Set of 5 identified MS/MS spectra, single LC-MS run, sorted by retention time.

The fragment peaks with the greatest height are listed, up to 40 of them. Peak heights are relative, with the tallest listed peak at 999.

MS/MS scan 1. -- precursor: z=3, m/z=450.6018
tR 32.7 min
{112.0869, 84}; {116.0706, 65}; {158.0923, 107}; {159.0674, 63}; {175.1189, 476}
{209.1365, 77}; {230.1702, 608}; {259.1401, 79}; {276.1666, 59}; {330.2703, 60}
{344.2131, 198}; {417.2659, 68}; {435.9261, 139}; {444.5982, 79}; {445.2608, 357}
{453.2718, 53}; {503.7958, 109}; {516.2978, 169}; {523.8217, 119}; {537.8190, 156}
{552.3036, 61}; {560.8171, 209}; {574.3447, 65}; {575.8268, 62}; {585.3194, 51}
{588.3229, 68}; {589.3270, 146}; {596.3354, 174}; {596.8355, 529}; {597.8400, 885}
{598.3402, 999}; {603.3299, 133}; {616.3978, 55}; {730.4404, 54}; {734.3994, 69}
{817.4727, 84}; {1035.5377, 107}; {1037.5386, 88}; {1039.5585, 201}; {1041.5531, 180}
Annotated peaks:
mz,ion
175.1189,y1
276.1666,y2
453.2718,y6 2+
503.7958,y7 2+
344.2131,b1
445.2608,b2
516.2978,b3
603.3299,b4
537.8190,b6 2+
158.0923,y1-NH3
259.1401,y2-NH3
616.3978,y3-NH3
730.4404,y4-NH3
817.4727,y5-NH3
585.3194,b4-H2O
417.2659,a2
444.5982,prec-H2O 3+
112.0869,R-NH3 immonium
230.1702,cleaved tag
Proposed sequence: [+229.1629]-NTASNK[+229.1629]TR 0.99

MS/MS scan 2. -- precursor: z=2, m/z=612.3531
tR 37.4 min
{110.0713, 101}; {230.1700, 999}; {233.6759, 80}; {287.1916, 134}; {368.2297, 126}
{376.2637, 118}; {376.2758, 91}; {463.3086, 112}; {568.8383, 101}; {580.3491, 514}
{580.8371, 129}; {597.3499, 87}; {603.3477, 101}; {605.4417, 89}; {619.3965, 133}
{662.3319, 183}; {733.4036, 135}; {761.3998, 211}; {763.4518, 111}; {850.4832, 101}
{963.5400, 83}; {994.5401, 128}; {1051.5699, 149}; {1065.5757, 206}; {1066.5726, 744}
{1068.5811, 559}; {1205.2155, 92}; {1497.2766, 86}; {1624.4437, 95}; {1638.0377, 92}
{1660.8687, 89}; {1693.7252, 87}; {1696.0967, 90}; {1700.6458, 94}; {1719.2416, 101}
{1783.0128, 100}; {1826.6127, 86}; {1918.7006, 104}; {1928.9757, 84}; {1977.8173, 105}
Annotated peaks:
mz,ion
463.3086,y2
619.3965,y4
763.4518,y6
850.4832,y7
287.1916,b1
662.3319,b6
761.3998,b7
733.4036,a7
603.3477,prec-H2O 2+
230.1700,cleaved tag
Proposed sequence: [+229.1629]-GSSSGGVK[+229.1629]S 0.99

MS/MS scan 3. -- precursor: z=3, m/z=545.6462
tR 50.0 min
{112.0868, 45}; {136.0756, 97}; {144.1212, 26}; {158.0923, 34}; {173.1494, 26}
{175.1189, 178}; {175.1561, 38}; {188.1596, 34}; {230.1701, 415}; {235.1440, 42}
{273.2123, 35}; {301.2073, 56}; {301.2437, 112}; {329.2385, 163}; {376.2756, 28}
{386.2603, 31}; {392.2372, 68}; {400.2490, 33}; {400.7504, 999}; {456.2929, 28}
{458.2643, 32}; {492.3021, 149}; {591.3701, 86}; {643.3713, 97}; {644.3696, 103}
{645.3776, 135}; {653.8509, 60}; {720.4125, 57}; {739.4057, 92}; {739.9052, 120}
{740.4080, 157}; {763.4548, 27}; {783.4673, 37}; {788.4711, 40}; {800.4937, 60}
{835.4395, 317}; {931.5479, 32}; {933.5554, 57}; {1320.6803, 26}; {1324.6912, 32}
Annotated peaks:
mz,ion
175.1189,y1
800.4937,y5
400.7504,y5 2+
458.2643,y6 2+
653.8509,y9 2+
329.2385,b1
492.3021,b2
591.3701,b3
720.4125,b4
835.4395,b5
645.3776,b7 2+
158.0923,y1-NH3
783.4673,y5-NH3
392.2372,y5-NH3 2+
301.2437,a1
112.0868,R-NH3 immonium
136.0756,Y immonium
230.1701,cleaved tag
Proposed sequence: [+229.1629]-VYVEDPK[+229.1629]GNR 0.99

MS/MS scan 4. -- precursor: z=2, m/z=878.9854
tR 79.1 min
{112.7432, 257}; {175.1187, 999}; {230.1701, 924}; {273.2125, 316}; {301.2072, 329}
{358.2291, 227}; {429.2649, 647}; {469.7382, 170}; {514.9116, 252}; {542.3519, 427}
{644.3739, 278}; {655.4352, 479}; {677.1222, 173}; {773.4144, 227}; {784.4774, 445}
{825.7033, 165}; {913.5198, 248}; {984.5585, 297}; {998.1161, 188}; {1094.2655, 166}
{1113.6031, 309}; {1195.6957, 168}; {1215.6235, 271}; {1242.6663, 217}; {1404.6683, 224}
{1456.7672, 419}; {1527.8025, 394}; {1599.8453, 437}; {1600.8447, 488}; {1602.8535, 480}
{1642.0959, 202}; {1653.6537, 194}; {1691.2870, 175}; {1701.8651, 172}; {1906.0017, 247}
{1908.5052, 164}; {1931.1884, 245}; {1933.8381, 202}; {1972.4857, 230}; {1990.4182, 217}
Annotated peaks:
mz,ion
175.1187,y1
644.3739,y5
773.4144,y6
1215.6235,y10
1456.7672,y13
301.2072,b1
358.2291,b2
429.2649,b3
542.3519,b4
655.4352,b5
784.4774,b6
913.5198,b7
984.5585,b8
1113.6031,b9
273.2125,a1
230.1701,cleaved tag
Proposed sequence: [+229.1629]-AGALLEEAEQLLDR 0.99

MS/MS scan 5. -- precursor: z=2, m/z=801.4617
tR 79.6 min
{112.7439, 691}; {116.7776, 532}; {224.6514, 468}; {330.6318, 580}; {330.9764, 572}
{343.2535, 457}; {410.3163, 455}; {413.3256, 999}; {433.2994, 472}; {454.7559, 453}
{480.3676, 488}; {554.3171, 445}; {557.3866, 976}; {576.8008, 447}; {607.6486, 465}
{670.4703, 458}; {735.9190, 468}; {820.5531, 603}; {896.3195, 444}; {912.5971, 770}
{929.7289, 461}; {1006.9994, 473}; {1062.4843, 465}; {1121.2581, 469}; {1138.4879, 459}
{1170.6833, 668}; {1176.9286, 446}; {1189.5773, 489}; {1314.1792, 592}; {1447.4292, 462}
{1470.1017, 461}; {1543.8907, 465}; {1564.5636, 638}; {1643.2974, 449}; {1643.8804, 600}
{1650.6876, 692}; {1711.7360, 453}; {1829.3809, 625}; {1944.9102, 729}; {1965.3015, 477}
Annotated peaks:
mz,ion
343.2535,b1
557.3866,b3
670.4703,b4
912.5971,b6
1170.6833,b8
Proposed sequence: [+229.1629]-IITILEEEVQVS 0.85 or another sequence or form 0.15

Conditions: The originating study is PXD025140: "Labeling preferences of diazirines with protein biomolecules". The sample material stems from Homo sapiens. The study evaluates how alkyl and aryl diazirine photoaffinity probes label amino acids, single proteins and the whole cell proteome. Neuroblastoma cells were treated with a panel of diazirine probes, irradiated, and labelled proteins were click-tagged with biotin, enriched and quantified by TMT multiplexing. Probe-treated SK-N-SH cells UV-irradiated, lysed, biotin-tagged, streptavidin-enriched, on-bead trypsin digestion, TMT labelling, fractionation; nanoLC C18 (PepMap, 120 min gradient), Orbitrap Fusion HCD data-dependent MS/MS. Sample details: strain: SK-N-SH; material: cells; extract: streptavidin enrichment of probe-labelled proteins, tryptic peptides; fraction: fraction 3. The protease here was trypsin. Mass spectrometer Orbitrap Fusion, fragmentation HCD.